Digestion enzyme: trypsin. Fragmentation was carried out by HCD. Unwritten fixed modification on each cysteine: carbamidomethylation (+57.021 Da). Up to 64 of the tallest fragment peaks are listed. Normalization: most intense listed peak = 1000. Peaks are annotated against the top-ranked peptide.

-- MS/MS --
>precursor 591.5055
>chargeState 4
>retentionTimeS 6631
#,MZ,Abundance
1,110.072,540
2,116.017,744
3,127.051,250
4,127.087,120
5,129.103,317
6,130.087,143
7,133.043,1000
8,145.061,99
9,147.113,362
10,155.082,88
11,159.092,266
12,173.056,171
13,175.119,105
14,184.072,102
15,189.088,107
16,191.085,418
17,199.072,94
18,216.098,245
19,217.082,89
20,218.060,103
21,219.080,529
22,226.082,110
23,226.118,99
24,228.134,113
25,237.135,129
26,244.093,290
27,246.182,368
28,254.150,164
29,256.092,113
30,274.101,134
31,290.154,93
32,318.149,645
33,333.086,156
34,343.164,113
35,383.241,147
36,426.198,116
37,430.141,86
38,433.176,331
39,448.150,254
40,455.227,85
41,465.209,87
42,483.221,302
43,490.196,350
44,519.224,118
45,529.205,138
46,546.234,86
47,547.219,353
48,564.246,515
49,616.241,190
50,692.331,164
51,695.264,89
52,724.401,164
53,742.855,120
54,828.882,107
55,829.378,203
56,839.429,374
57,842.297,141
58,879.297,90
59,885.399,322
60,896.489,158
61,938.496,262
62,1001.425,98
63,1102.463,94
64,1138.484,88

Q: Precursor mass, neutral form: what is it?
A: The value is 2361.993 Da, the product of (m/z − 1.00728) and 4.

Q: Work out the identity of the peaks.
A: 147.113 y1 +K, 246.182 y2 +V, 383.241 y3 +H, 896.489 y7, 692.331 y11 2+, 742.855 y12 2+ +T, 828.882 y14 2+ +GD, 219.080 b2 +M(+15.99)A, 318.149 b3 +V, 433.176 b4 +D, 490.196 b5 +G, 547.219 b6 +G, 879.297 b9 +CGD, 129.103 y1-H2O, 130.087 y1-NH3, 155.082 b2-CH4SO, 254.150 b3-CH4SO, 426.198 b5-CH4SO, 483.221 b6-CH4SO, 529.205 b6-H2O, 191.085 a2, 290.154 a3, 519.224 a6, 256.092 internal GDT-H2O, 274.101 internal GDT, 333.086 internal CGD, 343.164 internal AVDG, 110.072 H immonium, 133.043 C(cam) immonium, 159.092 W immonium, 829.378 y14 2+ 13C

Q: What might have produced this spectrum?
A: M(+15.99)AVDGGCGDTGDWEGRWNHVK, probability 0.99